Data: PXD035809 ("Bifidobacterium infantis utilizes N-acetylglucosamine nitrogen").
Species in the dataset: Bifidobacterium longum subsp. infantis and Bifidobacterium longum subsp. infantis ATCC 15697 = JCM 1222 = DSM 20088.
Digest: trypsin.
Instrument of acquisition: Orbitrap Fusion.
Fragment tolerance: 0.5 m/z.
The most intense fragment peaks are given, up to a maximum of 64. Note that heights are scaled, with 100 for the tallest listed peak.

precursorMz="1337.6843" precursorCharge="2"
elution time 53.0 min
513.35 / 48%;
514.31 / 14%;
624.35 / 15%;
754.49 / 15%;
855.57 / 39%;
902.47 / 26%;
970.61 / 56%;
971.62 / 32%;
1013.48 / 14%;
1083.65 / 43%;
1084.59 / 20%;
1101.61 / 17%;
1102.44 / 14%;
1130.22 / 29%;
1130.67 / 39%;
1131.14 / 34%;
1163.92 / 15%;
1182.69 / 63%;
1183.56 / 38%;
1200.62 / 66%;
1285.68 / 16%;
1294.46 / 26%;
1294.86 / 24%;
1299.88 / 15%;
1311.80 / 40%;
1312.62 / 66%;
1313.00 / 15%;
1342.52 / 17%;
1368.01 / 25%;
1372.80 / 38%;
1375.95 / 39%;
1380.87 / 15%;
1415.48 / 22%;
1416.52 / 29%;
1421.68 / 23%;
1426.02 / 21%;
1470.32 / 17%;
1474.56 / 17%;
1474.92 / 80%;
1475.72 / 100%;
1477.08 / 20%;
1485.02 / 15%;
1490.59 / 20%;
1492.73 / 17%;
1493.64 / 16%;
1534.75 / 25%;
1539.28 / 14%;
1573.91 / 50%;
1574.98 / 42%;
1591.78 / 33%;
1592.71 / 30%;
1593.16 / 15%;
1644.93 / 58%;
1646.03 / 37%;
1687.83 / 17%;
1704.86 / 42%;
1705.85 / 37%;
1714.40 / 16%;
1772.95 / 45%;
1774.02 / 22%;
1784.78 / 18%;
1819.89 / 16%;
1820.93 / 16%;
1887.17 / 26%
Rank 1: DGDQPEFLQAVYEVLDTLQPVVAK - confident
Chemical formula: C121H188N28O40
Precursor mass error: +0.1 ppm
Matched intensity: 65%
Protein's organism: Bifidobacterium longum
Observed mass: 2673.354 Da
Stretches of unproven order: D1-Q4, P5-L8, L18-Q19, P20-K24
Peak identities:
513.35 / 48% <y5>;
514.31 / 14% <y5 13C>;
624.35 / 15% <b6-H2O or y6-NH3>;
754.49 / 15% <y7>;
855.57 / 39% <y8>;
902.47 / 26% <b8>;
970.61 / 56% <y9>;
971.62 / 32% <y9 13C>;
1013.48 / 14% <b9-NH3>;
1083.65 / 43% <y10>;
1084.59 / 20% <none>;
1101.61 / 17% <b10>;
1102.44 / 14% <b10 13C>;
1130.22 / 29% <y20++>;
1130.67 / 39% <none>;
1131.14 / 34% <none>;
1163.92 / 15% <none>;
1182.69 / 63% <y11>;
1183.56 / 38% <y11 13C>;
1200.62 / 66% <b11>;
1285.68 / 16% <none>;
1294.46 / 26% <none>;
1294.86 / 24% <y12-NH3>;
1299.88 / 15% <none>;
1311.80 / 40% <y12>;
1312.62 / 66% <none>;
1313.00 / 15% <none>;
1342.52 / 17% <none>;
1368.01 / 25% <none>;
1372.80 / 38% <none>;
1375.95 / 39% <none>;
1380.87 / 15% <none>;
1415.48 / 22% <none>;
1416.52 / 29% <none>;
1421.68 / 23% <none>;
1426.02 / 21% <none>;
1470.32 / 17% <none>;
1474.56 / 17% <none>;
1474.92 / 80% <y13>;
1475.72 / 100% <b13-NH3>;
1477.08 / 20% <none>;
1485.02 / 15% <none>;
1490.59 / 20% <none>;
1492.73 / 17% <b13>;
1493.64 / 16% <b13 13C>;
1534.75 / 25% <none>;
1539.28 / 14% <none>;
1573.91 / 50% <y14>;
1574.98 / 42% <y14 13C>;
1591.78 / 33% <b14>;
1592.71 / 30% <b14 13C>;
1593.16 / 15% <none>;
1644.93 / 58% <y15>;
1646.03 / 37% <y15 13C>;
1687.83 / 17% <b15-NH3>;
1704.86 / 42% <b15>;
1705.85 / 37% <b15 13C>;
1714.40 / 16% <none>;
1772.95 / 45% <y16>;
1774.02 / 22% <y16 13C>;
1784.78 / 18% <none>;
1819.89 / 16% <b16>;
1820.93 / 16% <b16 13C>;
1887.17 / 26% <none>